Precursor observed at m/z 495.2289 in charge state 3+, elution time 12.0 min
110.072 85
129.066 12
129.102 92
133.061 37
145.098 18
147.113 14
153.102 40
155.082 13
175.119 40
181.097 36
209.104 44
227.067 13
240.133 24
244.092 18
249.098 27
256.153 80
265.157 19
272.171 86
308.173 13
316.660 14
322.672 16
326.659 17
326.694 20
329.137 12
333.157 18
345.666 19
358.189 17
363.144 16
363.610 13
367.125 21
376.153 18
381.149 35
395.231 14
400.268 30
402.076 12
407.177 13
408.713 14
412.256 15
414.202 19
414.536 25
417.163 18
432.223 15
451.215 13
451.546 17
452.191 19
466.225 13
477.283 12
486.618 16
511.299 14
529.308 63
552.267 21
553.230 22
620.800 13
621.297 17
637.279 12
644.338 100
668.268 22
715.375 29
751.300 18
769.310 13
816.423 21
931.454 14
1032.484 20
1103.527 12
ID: DQHATDTADEKPR (confidence 99%)
Formula: C59H94N20O25
Calculated monoisotopic mass: 1482.6699 Da
Error: -3.4 ppm
Precursor neutral mass: 1482.665 Da
Peak annotations: 110.07: immonium H | 175.12: y1+ | 209.10: internal HA | 227.07: b2-NH3+ | 244.09: b2+ | 256.15: y4-H2O++ | 265.16: y4++ | 272.17: y2+ | 322.67: y5++ | 358.19: y6++ | 363.14: b3-H2O+ | 376.15: b7-H2O++ | 381.15: b3+ | 400.27: y3+ | 408.71: y7++ | 414.20: y11+++ | 414.54: y11+++ iso1 | 417.16: internal TADE | 452.19: b4+ | 466.23: y8++ | 511.30: y4-H2O+ | 529.31: y4+ | 552.27: y10++ | 553.23: b5+ | 620.80: y11++ | 621.30: y11++ iso1 | 644.34: y5+ | 668.27: b6+ | 715.38: y6+ | 751.30: b7-H2O+ | 769.31: b7+ | 816.42: y7+ | 931.45: y8+ | 1032.48: y9+ | 1103.53: y10+

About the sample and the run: The protease here was trypsin. These are HCD spectra acquired on Q Exactive.